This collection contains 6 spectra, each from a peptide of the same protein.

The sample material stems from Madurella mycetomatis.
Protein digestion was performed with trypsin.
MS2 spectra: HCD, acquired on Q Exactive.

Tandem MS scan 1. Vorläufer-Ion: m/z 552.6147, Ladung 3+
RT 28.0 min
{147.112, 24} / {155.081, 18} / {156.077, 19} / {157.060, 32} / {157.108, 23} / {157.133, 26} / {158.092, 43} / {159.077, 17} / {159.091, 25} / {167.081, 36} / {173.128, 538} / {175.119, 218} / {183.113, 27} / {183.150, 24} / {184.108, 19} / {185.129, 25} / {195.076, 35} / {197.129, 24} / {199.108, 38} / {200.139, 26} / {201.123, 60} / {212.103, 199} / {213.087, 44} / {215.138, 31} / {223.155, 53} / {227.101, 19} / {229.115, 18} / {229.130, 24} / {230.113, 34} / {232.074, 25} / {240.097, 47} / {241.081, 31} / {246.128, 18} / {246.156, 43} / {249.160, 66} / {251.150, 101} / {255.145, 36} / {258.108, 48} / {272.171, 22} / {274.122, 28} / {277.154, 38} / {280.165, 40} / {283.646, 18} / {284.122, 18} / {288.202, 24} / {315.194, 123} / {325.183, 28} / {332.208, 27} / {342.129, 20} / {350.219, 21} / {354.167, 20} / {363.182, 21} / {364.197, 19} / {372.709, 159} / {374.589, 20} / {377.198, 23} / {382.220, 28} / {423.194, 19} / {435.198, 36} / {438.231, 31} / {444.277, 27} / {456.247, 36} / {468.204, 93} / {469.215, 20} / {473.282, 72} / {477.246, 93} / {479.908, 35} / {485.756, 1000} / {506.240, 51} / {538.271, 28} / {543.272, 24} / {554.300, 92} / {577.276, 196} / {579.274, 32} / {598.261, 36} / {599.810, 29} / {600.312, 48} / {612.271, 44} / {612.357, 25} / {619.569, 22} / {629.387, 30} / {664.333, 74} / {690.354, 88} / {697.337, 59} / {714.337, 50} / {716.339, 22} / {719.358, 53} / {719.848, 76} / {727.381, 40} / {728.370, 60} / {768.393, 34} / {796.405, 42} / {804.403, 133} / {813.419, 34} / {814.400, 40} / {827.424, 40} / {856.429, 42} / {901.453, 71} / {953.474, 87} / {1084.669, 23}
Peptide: SIQELDPEDRNIAR
How sure: 99%
Annotated peaks:
175.12: y1
246.16: y2
473.28: y4
629.39: y5
315.19: y5^2+
372.71: y6^2+
485.76: y8^2+
543.27: y9^2+
599.81: y10^2+
664.33: y11^2+
728.37: y12^2+
201.12: b2
157.11: y1-H2O
158.09: y1-NH3
229.13: y2-NH3
612.36: y5-NH3
727.38: y6-NH3
364.20: y6-NH3^2+
856.43: y7-NH3
953.47: y8-NH3
477.25: y8-NH3^2+
719.36: y12-H2O^2+
719.85: y12-NH3^2+
183.11: b2-H2O
697.34: b12-NH3^2+
173.13: a2
157.13: internal-IA-CO
185.13: internal-IA
199.11: internal-PE-CO
213.09: internal-DP
227.10: internal-PE
230.11: internal-QE-CO
240.10: internal-QE-H2O
258.11: internal-QE
342.13: internal-DPE
612.27: internal-PEDRN

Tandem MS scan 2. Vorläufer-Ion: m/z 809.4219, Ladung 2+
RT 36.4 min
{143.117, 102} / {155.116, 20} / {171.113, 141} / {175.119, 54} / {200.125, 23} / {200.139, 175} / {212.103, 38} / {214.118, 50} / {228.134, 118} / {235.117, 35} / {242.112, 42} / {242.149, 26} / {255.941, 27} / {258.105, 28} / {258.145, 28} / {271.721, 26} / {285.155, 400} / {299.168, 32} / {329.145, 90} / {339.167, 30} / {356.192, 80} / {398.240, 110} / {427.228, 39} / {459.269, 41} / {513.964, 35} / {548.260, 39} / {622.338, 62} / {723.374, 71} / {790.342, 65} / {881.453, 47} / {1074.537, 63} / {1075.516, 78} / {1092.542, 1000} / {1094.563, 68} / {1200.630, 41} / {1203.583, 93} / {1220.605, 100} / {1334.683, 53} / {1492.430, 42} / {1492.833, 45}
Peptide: AVNLQPNSATYLGNR
How sure: 99%
Annotated peaks:
175.12: y1
459.27: y4
622.34: y5
723.37: y6
881.45: y8
1092.54: y10
1220.61: y11
171.11: b2
285.16: b3
398.24: b4
1074.54: y10-H2O
1075.52: y10-NH3
1203.58: y11-NH3
143.12: a2
200.14: internal-NL-CO
212.10: internal-PN
214.12: internal-VN
228.13: internal-NL
242.15: internal-LQ
356.19: internal-NLQ

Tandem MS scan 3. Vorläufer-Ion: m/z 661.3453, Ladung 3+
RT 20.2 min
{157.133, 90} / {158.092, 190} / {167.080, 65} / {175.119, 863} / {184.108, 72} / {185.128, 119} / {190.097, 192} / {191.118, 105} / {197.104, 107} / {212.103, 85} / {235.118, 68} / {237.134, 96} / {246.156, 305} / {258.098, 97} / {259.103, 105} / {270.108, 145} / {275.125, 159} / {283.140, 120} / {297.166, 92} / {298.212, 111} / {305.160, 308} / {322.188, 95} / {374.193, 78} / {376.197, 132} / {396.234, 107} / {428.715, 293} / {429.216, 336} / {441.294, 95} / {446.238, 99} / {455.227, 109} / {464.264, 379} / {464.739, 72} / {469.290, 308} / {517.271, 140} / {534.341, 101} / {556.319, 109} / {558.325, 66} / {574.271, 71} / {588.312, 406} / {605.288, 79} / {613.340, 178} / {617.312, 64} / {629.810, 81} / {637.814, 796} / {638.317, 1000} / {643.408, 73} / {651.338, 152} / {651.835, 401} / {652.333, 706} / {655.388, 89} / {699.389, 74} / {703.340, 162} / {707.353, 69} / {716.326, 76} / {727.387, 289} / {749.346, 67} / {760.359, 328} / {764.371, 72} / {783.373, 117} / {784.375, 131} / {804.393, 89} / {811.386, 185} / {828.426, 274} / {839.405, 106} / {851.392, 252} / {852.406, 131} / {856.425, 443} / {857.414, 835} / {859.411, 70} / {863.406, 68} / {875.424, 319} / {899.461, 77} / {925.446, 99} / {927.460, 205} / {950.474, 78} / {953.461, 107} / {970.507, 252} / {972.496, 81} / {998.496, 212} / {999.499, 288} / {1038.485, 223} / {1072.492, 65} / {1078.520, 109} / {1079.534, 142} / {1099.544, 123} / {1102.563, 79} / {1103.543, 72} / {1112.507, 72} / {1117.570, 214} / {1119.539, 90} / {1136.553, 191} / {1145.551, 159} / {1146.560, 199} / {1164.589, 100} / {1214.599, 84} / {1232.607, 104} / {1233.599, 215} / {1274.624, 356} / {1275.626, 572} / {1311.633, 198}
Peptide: LAIVHHPDKNPGDAAAEAR
How sure: 99%
Annotated peaks:
175.12: y1
246.16: y2
446.24: y4
517.27: y5
588.31: y6
703.34: y7
760.36: y8
857.41: y9
429.22: y9^2+
1099.54: y11
1311.63: y13
899.46: y17^2+
185.13: b2
298.21: b3
534.34: b5
158.09: y1-NH3
839.41: y9-H2O
716.33: y14-NH3^2+
784.38: y15-H2O^2+
157.13: a2
270.11: internal-PGD
374.19: internal-VHH
455.23: internal-PDKN

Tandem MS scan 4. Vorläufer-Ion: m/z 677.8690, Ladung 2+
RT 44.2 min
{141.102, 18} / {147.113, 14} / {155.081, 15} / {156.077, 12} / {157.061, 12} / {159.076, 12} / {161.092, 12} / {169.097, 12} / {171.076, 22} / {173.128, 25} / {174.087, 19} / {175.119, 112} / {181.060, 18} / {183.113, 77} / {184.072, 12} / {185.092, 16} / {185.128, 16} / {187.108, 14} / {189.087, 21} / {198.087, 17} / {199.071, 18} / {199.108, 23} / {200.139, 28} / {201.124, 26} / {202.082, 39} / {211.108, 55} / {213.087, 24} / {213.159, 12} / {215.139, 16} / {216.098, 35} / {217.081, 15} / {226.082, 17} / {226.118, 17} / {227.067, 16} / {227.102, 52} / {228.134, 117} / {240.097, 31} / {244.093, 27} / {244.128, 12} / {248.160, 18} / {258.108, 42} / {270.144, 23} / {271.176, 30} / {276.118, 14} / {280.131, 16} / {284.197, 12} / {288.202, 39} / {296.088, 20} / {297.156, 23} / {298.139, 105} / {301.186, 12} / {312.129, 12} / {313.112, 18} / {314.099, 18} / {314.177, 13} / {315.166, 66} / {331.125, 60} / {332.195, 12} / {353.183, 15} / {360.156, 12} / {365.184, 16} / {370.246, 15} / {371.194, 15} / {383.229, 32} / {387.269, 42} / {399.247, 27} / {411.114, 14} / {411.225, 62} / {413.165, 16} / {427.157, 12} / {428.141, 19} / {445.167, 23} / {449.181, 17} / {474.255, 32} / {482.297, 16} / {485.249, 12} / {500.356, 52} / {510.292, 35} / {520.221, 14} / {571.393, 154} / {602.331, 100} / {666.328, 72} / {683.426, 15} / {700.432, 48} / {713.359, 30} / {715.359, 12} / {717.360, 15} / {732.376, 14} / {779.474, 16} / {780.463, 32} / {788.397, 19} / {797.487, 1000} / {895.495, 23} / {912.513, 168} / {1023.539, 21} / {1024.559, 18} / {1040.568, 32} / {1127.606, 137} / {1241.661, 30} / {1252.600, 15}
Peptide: INSQDPEALVLR
How sure: 99%
Annotated peaks:
175.12: y1
288.20: y2
387.27: y3
500.36: y4
571.39: y5
700.43: y6
797.49: y7
399.25: y7^2+
912.51: y8
1040.57: y9
1127.61: y10
228.13: b2
315.17: b3
271.18: y2-NH3
370.25: y3-NH3
779.47: y7-H2O
780.46: y7-NH3
895.50: y8-NH3
1023.54: y9-NH3
211.11: b2-NH3
297.16: b3-H2O
298.14: b3-NH3
200.14: a2
174.09: internal-NS-CO
184.07: internal-NS-H2O
185.09: internal-DP-CO
185.13: internal-AL
198.09: internal-SQ-H2O
199.11: internal-PE-CO
202.08: internal-NS
213.09: internal-DP
213.16: internal-LV
216.10: internal-SQ
227.10: internal-PE
244.09: internal-QD
284.20: internal-ALV
313.11: internal-SQD-H2O
331.13: internal-SQD
411.23: internal-PEAL
413.17: internal-DPEA
445.17: internal-NSQD
510.29: internal-PEALV

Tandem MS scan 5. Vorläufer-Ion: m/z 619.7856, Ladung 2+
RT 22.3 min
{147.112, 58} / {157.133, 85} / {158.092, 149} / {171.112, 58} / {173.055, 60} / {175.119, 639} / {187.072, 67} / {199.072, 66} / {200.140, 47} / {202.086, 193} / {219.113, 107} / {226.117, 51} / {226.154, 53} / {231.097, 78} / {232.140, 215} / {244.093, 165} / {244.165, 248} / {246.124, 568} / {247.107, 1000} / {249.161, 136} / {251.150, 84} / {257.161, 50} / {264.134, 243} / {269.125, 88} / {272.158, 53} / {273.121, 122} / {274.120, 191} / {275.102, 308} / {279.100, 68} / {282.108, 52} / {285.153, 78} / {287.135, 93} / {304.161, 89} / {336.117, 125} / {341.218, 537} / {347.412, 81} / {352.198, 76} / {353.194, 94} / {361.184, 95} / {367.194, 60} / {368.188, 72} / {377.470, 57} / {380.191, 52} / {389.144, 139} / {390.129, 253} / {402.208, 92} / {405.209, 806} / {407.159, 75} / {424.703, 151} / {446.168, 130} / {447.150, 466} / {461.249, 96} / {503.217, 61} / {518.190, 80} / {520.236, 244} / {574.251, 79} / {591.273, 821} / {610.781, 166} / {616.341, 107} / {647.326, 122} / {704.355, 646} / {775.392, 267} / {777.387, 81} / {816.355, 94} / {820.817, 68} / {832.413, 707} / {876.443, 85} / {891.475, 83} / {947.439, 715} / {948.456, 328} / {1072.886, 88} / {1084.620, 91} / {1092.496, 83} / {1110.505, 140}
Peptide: QYDGAIADTER
How sure: 99%
Annotated peaks:
175.12: y1
304.16: y2
405.21: y3
520.24: y4
591.27: y5
704.36: y6
775.39: y7
832.41: y8
947.44: y9
1110.51: y10
407.16: b3
158.09: y1-NH3
287.14: y2-NH3
574.25: y5-NH3
1092.50: y10-H2O
274.12: b2-H2O
275.10: b2-NH3
389.14: b3-H2O
390.13: b3-NH3
446.17: b4-H2O
447.15: b4-NH3
518.19: b5-NH3
816.36: b8-H2O
264.13: a2
610.78: parent-H2O^2+
173.06: internal-DG
187.07: internal-AD
231.10: internal-TE
244.09: internal-DGA
336.12: internal-YDG

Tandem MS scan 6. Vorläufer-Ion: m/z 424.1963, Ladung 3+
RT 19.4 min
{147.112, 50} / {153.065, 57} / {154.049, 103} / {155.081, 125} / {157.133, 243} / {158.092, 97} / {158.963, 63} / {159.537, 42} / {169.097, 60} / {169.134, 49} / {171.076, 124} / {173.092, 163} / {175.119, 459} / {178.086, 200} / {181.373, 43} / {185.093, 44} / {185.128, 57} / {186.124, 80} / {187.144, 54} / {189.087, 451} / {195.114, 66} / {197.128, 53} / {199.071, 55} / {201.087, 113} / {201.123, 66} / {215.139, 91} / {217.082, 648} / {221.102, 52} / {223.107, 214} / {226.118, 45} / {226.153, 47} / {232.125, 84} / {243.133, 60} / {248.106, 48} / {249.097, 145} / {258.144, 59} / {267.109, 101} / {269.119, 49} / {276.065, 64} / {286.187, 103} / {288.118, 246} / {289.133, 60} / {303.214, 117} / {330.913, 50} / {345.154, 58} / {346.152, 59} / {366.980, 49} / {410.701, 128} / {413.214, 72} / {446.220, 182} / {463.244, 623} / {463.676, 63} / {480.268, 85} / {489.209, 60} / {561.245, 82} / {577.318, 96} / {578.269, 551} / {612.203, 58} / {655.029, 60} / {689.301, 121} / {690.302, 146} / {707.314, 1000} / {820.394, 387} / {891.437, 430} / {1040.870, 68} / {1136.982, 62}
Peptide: YSEALEDC[Carbamidomethyl]KR
How sure: 99%
Annotated peaks:
175.12: y1
303.21: y2
463.24: y3
232.13: y3^2+
578.27: y4
707.31: y5
820.39: y6
410.70: y6^2+
891.44: y7
446.22: y7^2+
158.09: y1-NH3
286.19: y2-NH3
561.25: y4-NH3
689.30: y5-H2O
345.15: y5-H2O^2+
223.11: a2
157.13: internal-AL-CO
173.09: internal-EA-CO
185.13: internal-AL
189.09: internal-SE-CO
199.07: internal-SE-H2O
201.09: internal-EA
215.14: internal-LE-CO
217.08: internal-SE
243.13: internal-LE
276.07: internal-DC[Carbamidomethyl]
288.12: internal-SEA
289.13: internal-C[Carbamidomethyl]K

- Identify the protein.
  DnaJ subfamily C member 7 (MMYC01_206586, A0A175W0K6).

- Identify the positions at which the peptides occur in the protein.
  AVNLQPNSATYLGNR (230-244), YSEALEDCKR (254-263), INSQDPEALVLR (384-395), QYDGAIADTER (488-498), SIQELDPEDRNIAR (532-545), LAIVHHPDKNPGDAAAEAR (584-602).

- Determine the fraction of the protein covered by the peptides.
  Of the 695 residues in the protein, the peptides cover 81, or 12%.